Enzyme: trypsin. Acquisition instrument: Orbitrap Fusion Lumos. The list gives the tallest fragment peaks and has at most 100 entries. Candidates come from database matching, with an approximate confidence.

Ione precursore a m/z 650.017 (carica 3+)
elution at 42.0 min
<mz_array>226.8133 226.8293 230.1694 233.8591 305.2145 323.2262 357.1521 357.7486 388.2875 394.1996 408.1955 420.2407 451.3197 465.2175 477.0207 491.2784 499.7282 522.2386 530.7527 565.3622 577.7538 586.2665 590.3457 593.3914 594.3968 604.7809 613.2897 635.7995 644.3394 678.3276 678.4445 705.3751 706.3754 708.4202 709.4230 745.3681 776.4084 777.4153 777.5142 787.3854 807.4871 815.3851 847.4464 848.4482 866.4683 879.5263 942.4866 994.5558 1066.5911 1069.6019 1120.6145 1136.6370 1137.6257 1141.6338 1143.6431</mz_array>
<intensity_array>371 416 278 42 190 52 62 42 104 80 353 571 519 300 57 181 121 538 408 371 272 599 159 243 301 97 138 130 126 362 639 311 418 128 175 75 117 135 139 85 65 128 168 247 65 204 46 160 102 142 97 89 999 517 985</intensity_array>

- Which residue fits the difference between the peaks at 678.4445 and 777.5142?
  Gap: 99.0697 | Match: valine (V) | Residue mass: 99.0684

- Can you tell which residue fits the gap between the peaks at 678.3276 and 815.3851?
  Observed difference: 137.0575. Matching residue: histidine (H). Residue mass: 137.0589.

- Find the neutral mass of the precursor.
  1947.029 Da, obtained as 3 × (m/z − 1.00728).

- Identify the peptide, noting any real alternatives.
  [+304.2071]-DEEHNNQVLNK[+304.2071]
Match confidence: 99%
Next best: none found

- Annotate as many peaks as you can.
  451.3197 = y1 +K[+304.2071] | 565.3622 = y2 +N | 678.4445 = y3 +L | 777.5142 = y4 +V | 420.2407 = b1 +[+304.2071]-D | 678.3276 = b3 +EE | 815.3851 = b4 +H | 408.1955 = b4 2+ | 465.2175 = b5 2+ +N | 522.2386 = b6 2+ +N | 586.2665 = b7 2+ +Q | 635.7995 = b8 2+ +V | 577.7538 = b7-NH3 2+ | 787.3854 = a4 | 644.3394 = p-NH3 3+ | 357.1521 = NNQ internal | 305.2145 = intact tag

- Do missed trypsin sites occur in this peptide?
  Count: 0.

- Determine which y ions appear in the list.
  y1, y2, y3 and y4.

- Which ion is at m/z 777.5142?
  For m/z 777.5142, the assignment is y4: the last 4 residues (VLNK), charge 1+.

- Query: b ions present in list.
  b1, b3, b4, b5, b6, b7 and b8.